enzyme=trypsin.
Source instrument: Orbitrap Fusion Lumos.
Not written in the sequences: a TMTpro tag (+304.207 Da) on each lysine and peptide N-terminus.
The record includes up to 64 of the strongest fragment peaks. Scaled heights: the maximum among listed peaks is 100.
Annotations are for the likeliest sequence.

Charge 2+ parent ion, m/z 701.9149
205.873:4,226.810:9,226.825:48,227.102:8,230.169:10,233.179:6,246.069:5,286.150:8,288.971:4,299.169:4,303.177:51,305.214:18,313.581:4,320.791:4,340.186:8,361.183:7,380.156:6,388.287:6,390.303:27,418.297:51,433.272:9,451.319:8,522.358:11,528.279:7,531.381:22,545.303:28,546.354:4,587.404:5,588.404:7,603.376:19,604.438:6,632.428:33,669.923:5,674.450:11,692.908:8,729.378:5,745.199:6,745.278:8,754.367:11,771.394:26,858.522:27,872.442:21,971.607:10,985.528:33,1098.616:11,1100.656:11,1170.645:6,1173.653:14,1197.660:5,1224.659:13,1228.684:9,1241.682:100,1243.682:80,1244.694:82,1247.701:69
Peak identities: y2 +QR (303.177), y4 +LE (545.303), y6 +PE (771.394), y7 +T (872.442), y8 +L (985.528), b1 +I (418.297), b2 +L (531.381), b3 +T (632.428), b5 +PE (858.522), b6 +L (971.607), b7 +E (1100.656), y2-NH3 (286.150), y4-NH3 (528.279), y6-NH3 (754.367), a1 (390.303), a3 (604.438), prec-H2O++ (692.908), internal PEL (340.186), whole tag (305.214)
Ranking:
1. ILTPELEQR, probability 0.99
Molecular formula: C56[13C]7H108N14[15N]2O19 | Error: +0.0 ppm | Matched intensity: 40% | Measured neutral mass: 1401.815 Da | Residues whose order the peaks leave open: P4-E5, Q8-R9